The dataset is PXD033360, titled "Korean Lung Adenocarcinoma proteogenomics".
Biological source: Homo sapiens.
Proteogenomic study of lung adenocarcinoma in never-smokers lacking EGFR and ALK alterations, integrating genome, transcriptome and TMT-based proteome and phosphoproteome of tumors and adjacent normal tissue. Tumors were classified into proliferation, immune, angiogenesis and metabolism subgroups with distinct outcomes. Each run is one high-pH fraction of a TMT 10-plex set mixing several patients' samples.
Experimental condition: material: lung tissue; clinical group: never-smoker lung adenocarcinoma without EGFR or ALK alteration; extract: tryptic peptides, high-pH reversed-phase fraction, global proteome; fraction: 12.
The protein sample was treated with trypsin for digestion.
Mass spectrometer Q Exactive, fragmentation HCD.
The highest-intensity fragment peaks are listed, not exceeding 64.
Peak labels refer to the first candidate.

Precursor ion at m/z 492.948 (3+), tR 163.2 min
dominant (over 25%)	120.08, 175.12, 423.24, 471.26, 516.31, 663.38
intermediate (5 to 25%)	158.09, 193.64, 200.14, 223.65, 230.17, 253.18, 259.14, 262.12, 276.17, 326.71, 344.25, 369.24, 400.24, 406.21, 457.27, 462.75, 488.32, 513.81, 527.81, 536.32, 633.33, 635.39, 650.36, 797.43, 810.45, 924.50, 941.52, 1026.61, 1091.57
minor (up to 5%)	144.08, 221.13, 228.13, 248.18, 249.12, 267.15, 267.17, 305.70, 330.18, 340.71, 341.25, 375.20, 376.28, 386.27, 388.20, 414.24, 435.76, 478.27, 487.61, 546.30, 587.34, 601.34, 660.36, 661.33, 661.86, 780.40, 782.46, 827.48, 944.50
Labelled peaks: y1 +R (175.12); y2 +T (276.17); y3 +F (423.24); y4 +I (536.32); y5 +N (650.36); y6 +F (797.43); y7 +F (944.50); y8 +F (1091.57); b1 +[TMT6plex]-R (386.27); b1++ (193.64); b2++ +F (267.17); b3++ +F (340.71); b4 +F (827.48); b4++ (414.24); b5 +N (941.52); b5++ (471.26); b6++ +I (527.81); b7++ +F (601.34); y1-NH3 (158.09); y2-NH3 (259.14); y3-NH3 (406.21); y5-NH3 (633.33); y6-NH3 (780.40); b2-NH3 (516.31); b3-NH3 (663.38); b4-NH3 (810.45); b5-NH3 (924.50); b5-NH3++ (462.75); internal NI-CO (200.14); internal FT-CO (221.13); internal NI (228.13); internal FT (249.12); internal FN (262.12); internal FNI (375.20); imm F (120.08); tag ion (230.17)
Ranked matches:
* [TMT6plex]-RFFFNIFTR, 99%
Formula: C70[13C]4H106N17[15N]O14; Calculated monoisotopic mass: 1475.8240 Da; Bonds covered: 8 of 8; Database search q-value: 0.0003; Protein match: Tissue factor pathway inhibitor (TFPI, P10646); Organism: Homo sapiens; Precursor neutral mass: 1475.822 Da; Residues the ladder does not order: none